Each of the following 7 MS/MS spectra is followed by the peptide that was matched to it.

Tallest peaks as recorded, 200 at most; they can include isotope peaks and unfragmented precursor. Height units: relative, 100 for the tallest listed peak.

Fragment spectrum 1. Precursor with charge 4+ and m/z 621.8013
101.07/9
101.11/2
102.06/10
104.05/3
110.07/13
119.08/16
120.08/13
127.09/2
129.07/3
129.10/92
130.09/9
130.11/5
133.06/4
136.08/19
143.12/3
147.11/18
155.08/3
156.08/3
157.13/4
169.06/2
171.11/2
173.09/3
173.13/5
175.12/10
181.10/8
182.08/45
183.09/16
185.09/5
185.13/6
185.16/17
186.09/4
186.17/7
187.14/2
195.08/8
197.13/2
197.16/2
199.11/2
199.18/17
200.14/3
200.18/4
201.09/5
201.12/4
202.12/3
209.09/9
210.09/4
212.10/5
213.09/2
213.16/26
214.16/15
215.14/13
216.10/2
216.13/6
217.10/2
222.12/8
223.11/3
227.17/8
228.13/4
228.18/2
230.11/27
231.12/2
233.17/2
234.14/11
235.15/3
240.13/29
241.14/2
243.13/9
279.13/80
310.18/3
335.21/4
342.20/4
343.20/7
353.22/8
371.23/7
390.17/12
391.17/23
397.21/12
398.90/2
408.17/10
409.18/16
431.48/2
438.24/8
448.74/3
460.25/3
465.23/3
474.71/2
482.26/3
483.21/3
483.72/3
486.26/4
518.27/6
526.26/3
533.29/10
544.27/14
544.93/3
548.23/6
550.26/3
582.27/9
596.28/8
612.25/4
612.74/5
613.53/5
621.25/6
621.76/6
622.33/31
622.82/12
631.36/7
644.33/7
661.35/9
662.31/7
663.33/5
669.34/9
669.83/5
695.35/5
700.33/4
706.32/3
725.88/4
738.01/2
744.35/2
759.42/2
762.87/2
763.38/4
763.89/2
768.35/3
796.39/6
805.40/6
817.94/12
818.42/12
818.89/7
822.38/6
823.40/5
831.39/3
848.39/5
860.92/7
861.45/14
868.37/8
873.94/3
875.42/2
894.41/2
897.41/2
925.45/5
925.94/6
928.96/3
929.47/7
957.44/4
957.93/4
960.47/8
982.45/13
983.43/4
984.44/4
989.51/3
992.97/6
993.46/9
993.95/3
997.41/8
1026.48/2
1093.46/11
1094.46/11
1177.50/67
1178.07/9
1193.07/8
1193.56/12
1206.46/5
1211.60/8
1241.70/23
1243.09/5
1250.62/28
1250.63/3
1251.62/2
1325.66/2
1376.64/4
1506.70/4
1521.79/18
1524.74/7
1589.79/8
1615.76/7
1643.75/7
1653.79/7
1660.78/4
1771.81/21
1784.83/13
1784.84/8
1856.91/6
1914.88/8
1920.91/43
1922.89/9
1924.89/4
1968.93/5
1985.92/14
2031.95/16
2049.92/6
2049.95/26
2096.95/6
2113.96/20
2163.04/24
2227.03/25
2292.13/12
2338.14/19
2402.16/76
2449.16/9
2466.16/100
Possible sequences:
* EKLEAEMEAARHEHQLM(+15.99)LM(+15.99)R: 99%
Cleavages seen: 14 of 19 | Protein's organism: Homo sapiens
Fragment matches:
1920.91  y16-CH4SO
240.13  b2-H2O
2049.95  b17
2227.03  y18
2163.04  b18
1771.81  b15-H2O
2113.96  y17
2338.14  y19-NH3
2031.95  b17-H2O
110.07  H immonium
818.42  y13-H2O++
175.12  y1
102.06  a1
1178.07  y19++
101.07  Q immonium
993.46  y16++ isotope
582.27  y4
1589.79  y13-CH4SO
353.22  b3-H2O
1784.84  y14
631.36  y5-CH4SO
371.23  b3
1653.79  y13
662.31  y16+++
1643.75  b14-H2O
818.89  y13-NH3++
1524.74  b13
992.97  y16++
2096.95  y17-NH3
518.27  y4-CH4SO
822.38  b14-H2O++
925.94  y15-CH4SO++ isotope
823.40  y6
695.35  y5
925.45  y15-CH4SO++
957.93  y15++ isotope
984.44  y16-NH3++
763.38  b13++ isotope
957.44  y15++
700.33  b6
1506.70  b13-H2O
104.05  M immonium
993.95  y16++ 2nd isotope
831.39  b7
482.26  b4-H2O
241.14  b2-H2O isotope
762.87  b13++
759.42  y6-CH4SO
101.11  K immonium
763.89  b13++ 2nd isotope

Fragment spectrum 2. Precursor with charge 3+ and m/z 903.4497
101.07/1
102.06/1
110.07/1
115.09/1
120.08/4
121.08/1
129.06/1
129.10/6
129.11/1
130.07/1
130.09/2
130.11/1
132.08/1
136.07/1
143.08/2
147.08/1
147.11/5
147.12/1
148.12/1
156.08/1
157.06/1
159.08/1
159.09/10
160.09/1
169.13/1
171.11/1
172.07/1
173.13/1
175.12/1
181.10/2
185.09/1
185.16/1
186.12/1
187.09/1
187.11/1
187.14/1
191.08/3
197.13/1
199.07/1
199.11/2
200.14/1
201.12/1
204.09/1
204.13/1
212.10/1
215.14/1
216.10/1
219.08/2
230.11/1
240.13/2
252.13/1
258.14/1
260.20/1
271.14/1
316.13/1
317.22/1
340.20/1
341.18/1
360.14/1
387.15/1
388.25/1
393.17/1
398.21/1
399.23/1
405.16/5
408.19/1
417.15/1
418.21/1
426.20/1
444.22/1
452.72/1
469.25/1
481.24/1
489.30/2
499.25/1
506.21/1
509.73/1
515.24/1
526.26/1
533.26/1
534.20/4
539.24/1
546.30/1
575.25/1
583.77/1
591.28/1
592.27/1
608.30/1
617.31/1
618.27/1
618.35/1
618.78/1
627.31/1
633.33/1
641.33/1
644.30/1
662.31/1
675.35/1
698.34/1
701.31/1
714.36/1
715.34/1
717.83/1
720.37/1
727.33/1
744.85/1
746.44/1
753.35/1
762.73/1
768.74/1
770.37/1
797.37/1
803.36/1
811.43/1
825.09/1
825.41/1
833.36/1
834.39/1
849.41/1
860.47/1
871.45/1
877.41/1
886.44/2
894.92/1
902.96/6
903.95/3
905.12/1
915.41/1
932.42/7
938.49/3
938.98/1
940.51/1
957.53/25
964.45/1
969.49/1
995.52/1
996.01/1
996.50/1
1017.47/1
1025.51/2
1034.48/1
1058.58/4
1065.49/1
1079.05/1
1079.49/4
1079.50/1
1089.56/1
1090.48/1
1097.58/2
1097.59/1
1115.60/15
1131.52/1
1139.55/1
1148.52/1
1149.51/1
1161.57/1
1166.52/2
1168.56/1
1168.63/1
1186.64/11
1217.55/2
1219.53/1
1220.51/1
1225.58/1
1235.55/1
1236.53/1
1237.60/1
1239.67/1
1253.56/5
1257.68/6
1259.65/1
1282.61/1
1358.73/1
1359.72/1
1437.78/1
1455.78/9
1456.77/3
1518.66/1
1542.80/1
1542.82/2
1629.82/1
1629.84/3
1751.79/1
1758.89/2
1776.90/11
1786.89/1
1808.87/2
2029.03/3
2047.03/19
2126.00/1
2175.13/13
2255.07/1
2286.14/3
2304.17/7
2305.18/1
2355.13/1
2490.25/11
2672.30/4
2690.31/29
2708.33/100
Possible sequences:
* SMWEKGNVFSSPTAAGTPNKETAGLK: 99%
Cleavages seen: 23 of 25 | Protein's organism: Homo sapiens
Fragment matches:
2708.33  p
957.53  y9
2047.03  y21
1115.60  y11
2175.13  y22
1776.90  y18
1186.64  y12
2490.25  y24
159.09  W immonium
1455.78  y15
932.42  b8
2304.17  y23
1257.68  y13
129.10  y1-H2O
1253.56  b11
405.16  b3
147.11  y1
534.20  b4
1058.58  y10
1079.49  b9
120.08  F immonium
2029.03  y21-H2O
191.08  a2
1629.84  y17
1456.77  y15 isotope
938.49  y19++
2286.14  y23-H2O
219.08  b2
489.30  y5
1166.52  b10
1758.89  y18-H2O
143.08  AA internal
1542.82  y16
181.10  PT-H2O internal
130.09  y1-NH3
240.13  EK-H2O internal
199.11  PT internal
1097.59  y11-H2O
995.52  y20++
938.98  y19++ isotope
833.36  b7
171.11  GL internal
444.22  WEK internal
1437.78  y15-H2O
996.01  y20++ isotope
1235.55  b11-H2O
1236.53  b11-NH3
388.25  y4
701.31  b6-H2O
1358.73  y14
2305.18  y23 isotope
160.09  W immonium isotope
996.50  y20++ 2nd isotope
1239.67  y13-H2O
1751.79  b17
618.35  y6
212.10  PN internal
316.13  WE internal
797.37  b15++
575.25  b10-NH3++
172.07  GN internal
1359.72  y14 isotope
258.14  EK internal
940.51  y9-NH3
506.21  a4
101.07  AG-CO internal
583.77  b10++
115.09  AA-CO internal
399.23  KGNV internal
768.74  y23+++
1148.52  b10-H2O
341.18  PTAA internal
185.09  SP internal
1168.63  y12-H2O
186.12  KG internal
159.08  GT internal
641.33  PNKETA internal
1149.51  b10-H2O isotope
418.21  GNVF internal
499.25  PTAAGT internal
398.21  PTAAG internal
746.44  y7
387.15  b3-H2O
129.06  AG internal
148.12  y1 isotope
230.11  AGT internal
317.22  y3
102.06  E immonium
260.20  y2
121.08  F immonium isotope
271.14  GNV internal
340.20  PNK internal

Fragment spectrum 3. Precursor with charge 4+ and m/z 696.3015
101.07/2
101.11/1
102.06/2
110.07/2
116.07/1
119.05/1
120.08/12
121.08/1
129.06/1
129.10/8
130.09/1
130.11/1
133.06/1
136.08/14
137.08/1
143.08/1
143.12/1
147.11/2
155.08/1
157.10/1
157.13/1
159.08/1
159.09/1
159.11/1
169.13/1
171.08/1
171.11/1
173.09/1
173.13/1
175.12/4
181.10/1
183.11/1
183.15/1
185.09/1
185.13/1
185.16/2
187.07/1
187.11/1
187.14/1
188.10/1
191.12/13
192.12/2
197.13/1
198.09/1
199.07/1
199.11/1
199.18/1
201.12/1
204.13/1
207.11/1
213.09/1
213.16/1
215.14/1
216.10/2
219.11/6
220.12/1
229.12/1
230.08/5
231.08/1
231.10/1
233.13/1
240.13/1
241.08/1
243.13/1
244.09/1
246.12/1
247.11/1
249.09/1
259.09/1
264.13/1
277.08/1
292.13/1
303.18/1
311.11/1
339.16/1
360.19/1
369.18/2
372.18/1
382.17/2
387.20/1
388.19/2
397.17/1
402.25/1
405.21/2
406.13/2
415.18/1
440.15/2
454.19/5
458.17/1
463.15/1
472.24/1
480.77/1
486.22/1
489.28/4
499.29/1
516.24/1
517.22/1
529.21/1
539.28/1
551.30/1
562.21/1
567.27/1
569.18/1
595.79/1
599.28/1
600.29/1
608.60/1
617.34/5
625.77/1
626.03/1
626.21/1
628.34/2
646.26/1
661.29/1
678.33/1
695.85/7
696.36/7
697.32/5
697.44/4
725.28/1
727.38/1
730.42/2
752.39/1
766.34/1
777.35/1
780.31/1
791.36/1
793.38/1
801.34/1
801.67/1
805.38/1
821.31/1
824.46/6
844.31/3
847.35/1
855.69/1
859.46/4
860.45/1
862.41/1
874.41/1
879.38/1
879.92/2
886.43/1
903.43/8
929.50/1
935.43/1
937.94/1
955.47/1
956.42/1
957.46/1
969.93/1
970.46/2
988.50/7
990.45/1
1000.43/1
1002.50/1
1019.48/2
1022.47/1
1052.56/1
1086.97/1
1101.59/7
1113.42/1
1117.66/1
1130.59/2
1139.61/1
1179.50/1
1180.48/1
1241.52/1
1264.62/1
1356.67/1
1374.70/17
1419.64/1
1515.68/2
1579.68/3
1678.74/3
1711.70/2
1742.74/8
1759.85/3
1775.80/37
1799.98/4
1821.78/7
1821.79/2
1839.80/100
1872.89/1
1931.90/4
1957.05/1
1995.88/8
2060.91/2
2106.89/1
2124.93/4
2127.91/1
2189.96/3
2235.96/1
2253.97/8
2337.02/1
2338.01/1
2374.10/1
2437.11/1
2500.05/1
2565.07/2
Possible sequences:
* AFYM(+15.99)EEGVPYC(+57.02)ERDYEKM(+15.99)FGTK: 99%
Cleavages seen: 14 of 21 | Protein's organism: Homo sapiens
Fragment matches:
1839.80  y14
1775.80  y14-CH4SO
136.08  Y immonium
191.12  a2
120.08  F immonium
1995.88  y16
2253.97  y18
129.10  y1-H2O
1742.74  y13
219.11  b2
2124.93  y17
1931.90  y16-CH4SO
1579.68  y12
1678.74  y13-CH4SO
2189.96  y18-CH4SO
844.31  b7
147.11  y1
382.17  b3
440.15  YM(+15.99)E internal
1821.79  y14-H2O
1019.48  y8
2060.91  y17-CH4SO
406.13  M(+15.99)EE internal
102.06  E immonium
192.12  a2 isotope
1515.68  y12-CH4SO
529.21  b4
879.38  b8-CH4SO
2500.05  y20-CH4SO
463.15  M(+15.99)EEG internal
137.08  Y immonium isotope
243.13  y6+++
130.09  y1-NH3
2235.96  y18-H2O
121.08  F immonium isotope
969.93  y15++
599.28  y5
2337.02  y19-CH4SO
187.07  EG internal
780.31  b7-CH4SO
311.11  YM(+15.99) internal
937.94  y15-CH4SO++
569.18  YM(+15.99)EE internal
220.12  b2 isotope
415.18  EEGV internal
2338.01  y19-CH4SO isotope
727.38  y6
169.13  VP-CO internal
259.09  EE internal
197.13  VP internal
821.31  PYC(+57.02)ERD internal
130.11  y1-H2O isotope
1419.64  y11
360.19  VPY internal
277.08  M(+15.99)E internal
241.08  EE-H2O internal
116.07  y2-NH3++
458.17  FYM(+15.99) internal
157.10  GV internal
159.08  GT internal
231.10  EE-CO internal
101.11  K immonium
249.09  M(+15.99)E-CO internal

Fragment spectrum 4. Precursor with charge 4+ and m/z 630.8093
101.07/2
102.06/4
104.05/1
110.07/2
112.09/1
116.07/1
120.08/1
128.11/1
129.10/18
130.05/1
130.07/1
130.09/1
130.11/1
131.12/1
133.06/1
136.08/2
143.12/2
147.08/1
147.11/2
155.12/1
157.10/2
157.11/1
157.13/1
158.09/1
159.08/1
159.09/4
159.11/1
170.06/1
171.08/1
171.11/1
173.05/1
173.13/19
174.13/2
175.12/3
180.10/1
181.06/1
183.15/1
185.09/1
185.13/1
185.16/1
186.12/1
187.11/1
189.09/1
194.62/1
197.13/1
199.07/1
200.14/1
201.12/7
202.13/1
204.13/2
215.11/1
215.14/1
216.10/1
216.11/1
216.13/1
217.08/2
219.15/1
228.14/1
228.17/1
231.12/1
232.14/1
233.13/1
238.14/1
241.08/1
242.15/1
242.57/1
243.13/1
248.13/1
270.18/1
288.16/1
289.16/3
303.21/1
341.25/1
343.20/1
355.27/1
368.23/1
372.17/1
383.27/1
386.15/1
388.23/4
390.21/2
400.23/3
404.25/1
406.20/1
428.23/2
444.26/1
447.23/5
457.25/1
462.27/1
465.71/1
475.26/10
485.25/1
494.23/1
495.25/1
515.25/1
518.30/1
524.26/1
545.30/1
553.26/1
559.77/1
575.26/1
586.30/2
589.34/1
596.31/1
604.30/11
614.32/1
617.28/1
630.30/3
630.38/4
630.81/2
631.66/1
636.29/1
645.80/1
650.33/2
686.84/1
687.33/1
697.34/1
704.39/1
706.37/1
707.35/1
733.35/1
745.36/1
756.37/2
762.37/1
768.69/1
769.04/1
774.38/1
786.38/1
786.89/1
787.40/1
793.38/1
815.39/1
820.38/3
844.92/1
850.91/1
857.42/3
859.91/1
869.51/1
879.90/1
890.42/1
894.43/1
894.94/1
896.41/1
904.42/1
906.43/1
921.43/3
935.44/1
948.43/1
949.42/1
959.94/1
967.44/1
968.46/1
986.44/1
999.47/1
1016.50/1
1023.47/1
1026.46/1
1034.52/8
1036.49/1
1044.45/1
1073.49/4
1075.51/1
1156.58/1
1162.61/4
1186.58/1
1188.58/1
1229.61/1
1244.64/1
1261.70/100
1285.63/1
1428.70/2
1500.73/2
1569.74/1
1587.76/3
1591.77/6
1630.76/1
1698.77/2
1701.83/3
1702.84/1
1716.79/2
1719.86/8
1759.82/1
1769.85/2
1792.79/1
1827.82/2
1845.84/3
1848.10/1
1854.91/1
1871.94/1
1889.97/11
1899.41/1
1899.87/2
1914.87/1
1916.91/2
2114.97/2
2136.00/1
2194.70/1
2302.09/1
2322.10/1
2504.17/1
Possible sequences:
* TVSPPIRKGWSM(+15.99)SEQSEESVGGR: 90%
Cleavages seen: 12 of 22 | Protein's organism: Homo sapiens
Fragment matches:
173.13  a2
604.30  y6
475.26  y5
201.12  b2
388.23  y4
102.06  E immonium
159.09  W immonium
175.12  y1
820.38  y8
289.16  y3
2114.97  b19-H2O
1916.91  b17
1769.85  b16-H2O
630.81  p++++
101.07  Q immonium
586.30  y6-H2O
174.13  a2 isotope
1899.87  b17-NH3
733.35  y7
2136.00  y19
2302.09  y21-H2O
786.89  b14++
158.09  y1-NH3
457.25  y5-H2O
194.62  y4++
202.13  b2 isotope
948.43  y9
232.14  y2
787.40  b14++ isotope
949.42  y9 isotope
288.16  b3
465.71  y9-H2O++
104.05  M immonium
1023.47  b18++
157.11  y1-H2O
112.09  R-NH3 immonium
238.14  y5++
215.11  y2-NH3

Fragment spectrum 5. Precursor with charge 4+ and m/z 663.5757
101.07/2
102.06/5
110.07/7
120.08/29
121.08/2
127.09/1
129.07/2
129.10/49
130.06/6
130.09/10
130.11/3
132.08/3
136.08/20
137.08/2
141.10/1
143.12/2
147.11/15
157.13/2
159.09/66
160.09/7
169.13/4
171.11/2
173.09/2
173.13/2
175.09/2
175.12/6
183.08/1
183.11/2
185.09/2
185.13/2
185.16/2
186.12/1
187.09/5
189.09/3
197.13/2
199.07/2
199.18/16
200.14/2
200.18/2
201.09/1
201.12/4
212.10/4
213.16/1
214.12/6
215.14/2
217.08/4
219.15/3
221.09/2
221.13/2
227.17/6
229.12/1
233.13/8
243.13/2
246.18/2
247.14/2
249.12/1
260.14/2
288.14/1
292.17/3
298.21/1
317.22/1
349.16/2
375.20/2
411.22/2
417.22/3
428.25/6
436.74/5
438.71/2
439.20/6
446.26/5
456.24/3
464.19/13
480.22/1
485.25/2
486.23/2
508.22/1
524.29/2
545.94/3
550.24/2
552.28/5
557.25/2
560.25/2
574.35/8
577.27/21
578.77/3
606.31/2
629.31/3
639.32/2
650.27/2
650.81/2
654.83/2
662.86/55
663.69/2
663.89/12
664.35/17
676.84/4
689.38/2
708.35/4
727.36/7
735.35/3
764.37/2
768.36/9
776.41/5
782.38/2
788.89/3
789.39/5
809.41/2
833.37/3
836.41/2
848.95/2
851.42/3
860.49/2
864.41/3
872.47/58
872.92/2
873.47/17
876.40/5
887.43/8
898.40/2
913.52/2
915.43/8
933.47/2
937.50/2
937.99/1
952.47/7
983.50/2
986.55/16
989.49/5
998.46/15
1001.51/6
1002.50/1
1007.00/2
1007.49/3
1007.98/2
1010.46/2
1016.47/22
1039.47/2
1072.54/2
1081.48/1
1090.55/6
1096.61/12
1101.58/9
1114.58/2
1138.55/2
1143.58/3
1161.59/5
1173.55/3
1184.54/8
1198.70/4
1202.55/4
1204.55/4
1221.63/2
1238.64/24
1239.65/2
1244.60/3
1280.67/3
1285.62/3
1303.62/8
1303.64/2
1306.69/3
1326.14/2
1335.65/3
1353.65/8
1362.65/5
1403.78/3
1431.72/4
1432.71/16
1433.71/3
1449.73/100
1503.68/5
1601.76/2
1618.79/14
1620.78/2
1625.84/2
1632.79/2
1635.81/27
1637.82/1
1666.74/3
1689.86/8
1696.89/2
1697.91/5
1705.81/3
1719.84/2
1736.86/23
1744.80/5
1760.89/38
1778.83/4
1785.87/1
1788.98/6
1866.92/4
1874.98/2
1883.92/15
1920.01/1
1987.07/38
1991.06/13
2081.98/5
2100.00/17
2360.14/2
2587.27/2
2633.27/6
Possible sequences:
* YKM(+15.99)ISEFTWPNHDLPSDKEAVK: 99%
Cleavages seen: 21 of 21 | Protein's organism: Homo sapiens
Fragment matches:
1449.73  y13
159.09  W immonium
129.10  y1-H2O
120.08  F immonium
1635.81  y14
1238.64  y11
1736.86  y15
1016.47  b8
577.27  PNHDL internal
136.08  Y immonium
2100.00  y18
986.55  y9
1432.71  y13-NH3
147.11  y1
998.46  b8-H2O
1883.92  y16
1618.79  y14-NH3
464.19  PNHD internal
130.09  y1-NH3
768.36  b6
1101.58  y10
574.35  y5
1184.54  b9-H2O
915.43  b7
887.43  a7
160.09  W immonium isotope
952.47  b8-CH4SO
110.07  H immonium
439.20  b3
428.25  y4-H2O
102.06  E immonium
2081.98  y18-H2O
552.28  b4
446.26  y4
776.41  y7
217.08  SE internal
1202.55  b9
1431.72  y13-H2O
676.84  y12++
201.12  IS internal
212.10  PN internal
1778.83  b14
130.11  y1-H2O isotope
545.94  y14+++
1007.49  y17++ isotope
851.42  b7-CH4SO
1335.65  y12-NH3
833.37  b13++
1244.60  y21++
292.17  b2
1433.71  y13-NH3 isotope
189.09  SE-CO internal
121.08  F immonium isotope
639.32  b5
898.40  b7-NH3
1326.14  p++
246.18  y2
143.12  AV-CO internal
1719.84  y15-NH3
1007.00  y17++
689.38  y6
260.14  TW-CO internal
183.11  IS-H2O internal
171.11  AV internal
349.16  PNH internal
173.09  EA-CO internal
524.29  a4
2360.14  y20
199.07  SE-H2O internal
221.13  FT-CO internal
375.20  b3-CH4SO
173.13  IS-CO internal
809.41  y14-H2O++
1039.47  b17++
185.09  PS internal
1138.55  b9-CH4SO
137.08  Y immonium isotope
1007.98  y17++ 2nd isotope
557.25  PSDKE internal
1239.65  y11 isotope
183.08  EA-H2O internal
249.12  FT internal
317.22  y3
288.14  TW internal
480.22  NHDL internal
201.09  EA internal
229.12  DL internal

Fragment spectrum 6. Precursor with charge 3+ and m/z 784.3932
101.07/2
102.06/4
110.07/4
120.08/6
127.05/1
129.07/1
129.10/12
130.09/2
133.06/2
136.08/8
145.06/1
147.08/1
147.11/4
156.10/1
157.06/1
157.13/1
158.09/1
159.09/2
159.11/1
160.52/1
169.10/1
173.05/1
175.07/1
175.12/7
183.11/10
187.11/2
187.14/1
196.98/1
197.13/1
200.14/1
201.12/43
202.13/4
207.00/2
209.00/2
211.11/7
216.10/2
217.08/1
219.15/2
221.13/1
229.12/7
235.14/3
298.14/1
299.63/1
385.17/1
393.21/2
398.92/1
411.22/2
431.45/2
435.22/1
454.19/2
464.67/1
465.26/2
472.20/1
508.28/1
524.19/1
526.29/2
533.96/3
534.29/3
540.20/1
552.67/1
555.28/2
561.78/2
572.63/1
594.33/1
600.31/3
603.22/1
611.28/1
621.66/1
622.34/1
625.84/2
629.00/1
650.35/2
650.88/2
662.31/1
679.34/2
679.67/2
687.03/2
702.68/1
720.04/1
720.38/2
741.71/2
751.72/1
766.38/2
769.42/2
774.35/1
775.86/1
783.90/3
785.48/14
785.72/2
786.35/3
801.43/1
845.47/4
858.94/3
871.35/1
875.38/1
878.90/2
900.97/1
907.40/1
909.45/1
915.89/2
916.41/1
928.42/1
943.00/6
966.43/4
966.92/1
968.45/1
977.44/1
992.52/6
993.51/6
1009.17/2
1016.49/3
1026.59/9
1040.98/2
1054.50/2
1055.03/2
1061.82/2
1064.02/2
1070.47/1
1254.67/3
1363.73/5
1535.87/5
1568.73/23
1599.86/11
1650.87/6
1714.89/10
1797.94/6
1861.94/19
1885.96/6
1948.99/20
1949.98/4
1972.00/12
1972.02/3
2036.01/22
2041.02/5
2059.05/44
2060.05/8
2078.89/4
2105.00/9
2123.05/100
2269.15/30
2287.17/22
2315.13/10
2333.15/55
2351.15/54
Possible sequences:
* EVSSSFDHVIKETTREM(+15.99)IAR: 99%
Cleavages seen: 11 of 19 | Protein's organism: Homo sapiens
Fragment matches:
2123.05  y18
2351.15  p
2059.05  y18-CH4SO
201.12  a2
2036.01  y17
1948.99  y16
1861.94  y15
1599.86  y13
1714.89  y14
2060.05  y18-CH4SO isotope
229.12  b2
175.12  y1
211.11  b2-H2O
1797.94  y15-CH4SO
993.51  y8
1650.87  y14-CH4SO
120.08  F immonium
1363.73  y11
1535.87  y13-CH4SO
110.07  H immonium
102.06  a1
1949.98  y16 isotope
202.13  a2 isotope
1972.02  y17-CH4SO
679.34  y17+++
679.67  y17+++ isotope
625.84  y10++
561.78  y9++
298.14  b3-H2O
385.17  b4-H2O
472.20  b5-H2O
871.35  b8-H2O
158.09  y1-NH3

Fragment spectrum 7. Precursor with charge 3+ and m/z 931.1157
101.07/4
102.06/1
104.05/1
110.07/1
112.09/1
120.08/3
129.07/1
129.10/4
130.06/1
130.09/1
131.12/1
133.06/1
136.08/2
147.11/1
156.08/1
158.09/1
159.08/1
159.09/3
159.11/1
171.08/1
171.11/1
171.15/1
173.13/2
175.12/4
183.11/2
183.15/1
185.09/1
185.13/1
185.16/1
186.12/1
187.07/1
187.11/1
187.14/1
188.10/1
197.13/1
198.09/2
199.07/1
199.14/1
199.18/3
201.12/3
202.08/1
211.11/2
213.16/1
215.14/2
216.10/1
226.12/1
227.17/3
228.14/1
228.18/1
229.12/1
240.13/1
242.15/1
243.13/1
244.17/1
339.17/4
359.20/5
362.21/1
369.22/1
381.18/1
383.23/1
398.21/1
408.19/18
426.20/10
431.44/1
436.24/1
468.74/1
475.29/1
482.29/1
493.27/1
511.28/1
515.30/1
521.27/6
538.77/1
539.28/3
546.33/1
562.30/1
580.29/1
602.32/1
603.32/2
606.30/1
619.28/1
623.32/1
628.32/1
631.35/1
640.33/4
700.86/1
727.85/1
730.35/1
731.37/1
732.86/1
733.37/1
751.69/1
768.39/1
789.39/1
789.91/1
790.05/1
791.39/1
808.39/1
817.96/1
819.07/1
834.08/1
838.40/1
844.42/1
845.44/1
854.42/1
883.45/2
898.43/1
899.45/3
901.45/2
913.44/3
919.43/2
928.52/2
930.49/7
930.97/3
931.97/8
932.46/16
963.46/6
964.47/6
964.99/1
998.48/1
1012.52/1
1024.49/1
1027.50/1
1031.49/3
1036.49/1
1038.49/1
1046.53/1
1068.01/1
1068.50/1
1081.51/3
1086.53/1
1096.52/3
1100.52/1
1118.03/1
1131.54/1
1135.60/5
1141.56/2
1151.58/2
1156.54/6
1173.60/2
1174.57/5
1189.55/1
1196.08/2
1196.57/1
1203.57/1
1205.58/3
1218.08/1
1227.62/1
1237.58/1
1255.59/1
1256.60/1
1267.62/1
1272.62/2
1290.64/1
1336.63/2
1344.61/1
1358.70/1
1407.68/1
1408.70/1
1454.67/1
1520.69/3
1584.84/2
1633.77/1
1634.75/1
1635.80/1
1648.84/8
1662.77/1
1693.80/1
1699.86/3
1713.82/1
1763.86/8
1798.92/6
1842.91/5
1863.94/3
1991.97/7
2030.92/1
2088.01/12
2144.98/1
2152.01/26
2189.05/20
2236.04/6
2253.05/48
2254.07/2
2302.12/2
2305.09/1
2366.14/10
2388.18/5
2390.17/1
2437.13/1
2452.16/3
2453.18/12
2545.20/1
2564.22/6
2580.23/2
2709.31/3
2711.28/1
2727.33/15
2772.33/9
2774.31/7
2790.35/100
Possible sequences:
* (-17.03)-QVQSLTC(+57.02)EVDALKGTNESLERQM(+15.99)R: 90%
Cleavages seen: 11 of 23 | Protein's organism: Homo sapiens
Fragment matches:
2253.05  y19
2152.01  y18
2189.05  y19-CH4SO
408.19  b4-H2O
2088.01  y18-CH4SO
2453.18  y21
426.20  b4
2366.14  y20
1763.86  y15
1648.84  y14
1991.97  y17
521.27  b5-H2O
963.46  b18-H2O++
2564.22  y22-NH3
1798.92  y16-CH4SO
2236.04  y19-NH3
1174.57  y20-H2O++
339.17  b3
101.07  Q immonium
175.12  y1
640.33  b6
2452.16  b22-H2O
539.28  b5
1699.86  y15-CH4SO
201.12  SL internal
1336.63  y11
2302.12  y20-CH4SO
183.11  a2
198.09  QS-H2O internal
1584.84  y14-CH4SO
173.13  SL-CO internal
215.14  LT internal
1272.62  y11-CH4SO
2254.07  y19 isotope
211.11  b2
1118.03  y19-H2O++
398.21  a4
216.10  QS internal
102.06  E immonium
187.14  LT-CO internal
228.14  VQ internal
229.12  EV internal
197.13  LT-H2O internal
732.86  y12++
188.10  QS-CO internal
158.09  y1-NH3
187.07  DA internal
1218.08  y21-H2O++
733.37  y12++ isotope
185.13  AL internal
186.12  KG internal
511.28  a5
159.08  GT internal
700.86  y12-CH4SO++
243.13  LE internal
112.09  R-NH3 immonium
104.05  M immonium

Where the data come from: Organism of origin: Homo sapiens. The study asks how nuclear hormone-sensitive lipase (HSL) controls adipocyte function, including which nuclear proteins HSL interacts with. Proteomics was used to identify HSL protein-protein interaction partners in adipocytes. The enzyme used for digestion was trypsin. The data come from Q Exactive. Charge deconvolution was applied to those fragments whose charge was readable.